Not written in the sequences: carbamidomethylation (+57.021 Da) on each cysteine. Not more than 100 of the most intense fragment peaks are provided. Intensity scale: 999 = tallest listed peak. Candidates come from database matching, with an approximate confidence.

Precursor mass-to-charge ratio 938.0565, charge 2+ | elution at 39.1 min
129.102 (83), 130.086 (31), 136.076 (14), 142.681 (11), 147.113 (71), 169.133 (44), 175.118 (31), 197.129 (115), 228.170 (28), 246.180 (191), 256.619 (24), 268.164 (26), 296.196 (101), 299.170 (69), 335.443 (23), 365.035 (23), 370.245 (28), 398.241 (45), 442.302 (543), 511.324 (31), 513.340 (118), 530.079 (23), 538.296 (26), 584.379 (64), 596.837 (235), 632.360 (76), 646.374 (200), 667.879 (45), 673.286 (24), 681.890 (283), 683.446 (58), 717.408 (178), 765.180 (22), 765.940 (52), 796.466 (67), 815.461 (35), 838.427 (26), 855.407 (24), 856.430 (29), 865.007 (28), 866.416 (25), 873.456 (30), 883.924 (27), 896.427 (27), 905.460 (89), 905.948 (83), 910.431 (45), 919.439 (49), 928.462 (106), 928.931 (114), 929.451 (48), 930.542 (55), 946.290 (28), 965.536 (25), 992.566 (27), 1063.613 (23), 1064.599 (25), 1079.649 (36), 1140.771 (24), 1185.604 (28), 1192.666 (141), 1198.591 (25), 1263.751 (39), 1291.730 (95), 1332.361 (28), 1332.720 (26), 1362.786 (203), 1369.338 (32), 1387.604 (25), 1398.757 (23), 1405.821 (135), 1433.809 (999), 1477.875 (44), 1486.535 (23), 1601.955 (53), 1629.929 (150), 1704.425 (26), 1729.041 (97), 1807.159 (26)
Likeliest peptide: VGAAVLERPVAEVAAPVVK, 0.99
Modified residues: none
Elemental formula: C85H147N23O24
Precursor mass error: -0.3 ppm
Explained intensity: 73%
Measured neutral mass: 1874.098 Da
Order not shown by the fragments: V1-A4, E7-R8, P9-A11
What each peak is:
- 129.102: a2
- 130.086: y1-17
- 147.113: y1
- 169.133: internal PV-28
- 197.129: internal PV
- 228.170: y2-18
- 246.180: y2
- 268.164: internal PVA
- 296.196: internal PVV
- 299.170: b4
- 370.245: a5
- 398.241: b5
- 442.302: y4
- 511.324: b6
- 513.340: y5
- 584.379: y6
- 596.837: b12^2+
- 646.374: b13^2+
- 681.890: b14^2+
- 683.446: y7
- 717.408: b15^2+
- 765.940: b16^2+
- 796.466: b8
- 815.461: b17^2+
- 865.007: b18^2+
- 1063.613: b11
- 1079.649: y11
- 1192.666: b12
- 1291.730: b13
- 1362.786: b14
- 1405.821: a15
- 1433.809: b15
- 1477.875: y14
- 1629.929: b17

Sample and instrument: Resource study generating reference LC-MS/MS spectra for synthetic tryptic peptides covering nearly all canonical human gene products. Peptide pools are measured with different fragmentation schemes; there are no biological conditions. Recorded for this sample: run type: standard. Precursor fragmentation: HCD. Source: synthetic peptides.